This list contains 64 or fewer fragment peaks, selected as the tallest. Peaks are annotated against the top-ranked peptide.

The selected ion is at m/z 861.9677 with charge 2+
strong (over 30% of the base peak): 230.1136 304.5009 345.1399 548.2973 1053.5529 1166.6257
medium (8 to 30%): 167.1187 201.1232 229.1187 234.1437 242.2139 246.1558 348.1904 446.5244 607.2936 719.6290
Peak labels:
y(2)	234.1437
y(3)	348.1904
y(5)	548.2973
y(10)	1053.5529
y(11)	1166.6257
b(2)	230.1136
b(3)	345.1399
internal-LS	201.1232
internal-DI	229.1187
Peptide candidates:
- TQDIVLGTSFLSINSK, 0.90
Precursor mass error: +0.5 ppm; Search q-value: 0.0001; Observed mass: 1721.921 Da; Stretches of unproven order: T1-Q2, I4-V5, G7-L11, S12-I13, S15-K16

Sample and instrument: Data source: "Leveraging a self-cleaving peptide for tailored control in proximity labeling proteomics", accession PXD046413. Organism: Homo sapiens. The sample: material: cells; extract: streptavidin pull-down of biotinylated proteins. Enzyme: trypsin. The instrument was Q Exactive HF. Fragments with a clear isotope pattern were recalculated as singly charged ions.